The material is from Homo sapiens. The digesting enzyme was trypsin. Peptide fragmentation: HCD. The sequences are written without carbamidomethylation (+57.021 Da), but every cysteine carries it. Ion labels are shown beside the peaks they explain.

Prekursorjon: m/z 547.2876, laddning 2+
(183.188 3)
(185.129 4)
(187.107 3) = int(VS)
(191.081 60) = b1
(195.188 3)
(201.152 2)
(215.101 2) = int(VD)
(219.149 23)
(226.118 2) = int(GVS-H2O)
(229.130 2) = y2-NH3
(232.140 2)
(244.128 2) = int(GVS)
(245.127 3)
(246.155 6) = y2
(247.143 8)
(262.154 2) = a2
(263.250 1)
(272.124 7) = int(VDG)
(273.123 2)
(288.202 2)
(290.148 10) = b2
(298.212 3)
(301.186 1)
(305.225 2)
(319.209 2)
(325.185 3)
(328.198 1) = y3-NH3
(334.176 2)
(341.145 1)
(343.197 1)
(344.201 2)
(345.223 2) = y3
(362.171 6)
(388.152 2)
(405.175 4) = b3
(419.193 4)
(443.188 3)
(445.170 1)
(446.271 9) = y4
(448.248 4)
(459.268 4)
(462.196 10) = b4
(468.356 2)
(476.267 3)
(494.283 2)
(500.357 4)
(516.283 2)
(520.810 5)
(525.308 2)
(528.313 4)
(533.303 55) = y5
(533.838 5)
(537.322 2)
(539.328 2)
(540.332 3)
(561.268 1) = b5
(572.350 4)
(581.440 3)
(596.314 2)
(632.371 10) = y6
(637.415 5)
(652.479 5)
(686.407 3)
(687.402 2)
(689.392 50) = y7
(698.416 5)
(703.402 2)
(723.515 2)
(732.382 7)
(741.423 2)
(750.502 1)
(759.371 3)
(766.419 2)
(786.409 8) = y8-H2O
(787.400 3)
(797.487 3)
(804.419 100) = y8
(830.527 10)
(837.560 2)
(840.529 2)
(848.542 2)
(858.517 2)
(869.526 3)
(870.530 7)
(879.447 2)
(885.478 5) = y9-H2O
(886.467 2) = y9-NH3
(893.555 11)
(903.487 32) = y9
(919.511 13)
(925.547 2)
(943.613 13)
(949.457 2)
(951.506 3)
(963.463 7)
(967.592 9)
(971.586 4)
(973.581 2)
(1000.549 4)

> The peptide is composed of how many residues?
Residue count: 10.

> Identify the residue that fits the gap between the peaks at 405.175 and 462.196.
gap=57.021; residue=glycine (G); residue mass=57.021

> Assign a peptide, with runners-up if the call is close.
[Carbamyl]-FVDGVSTVAR
Probability correct: 0.99
Could also be: n/a

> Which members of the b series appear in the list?
b1, b2, b3, b4 and b5.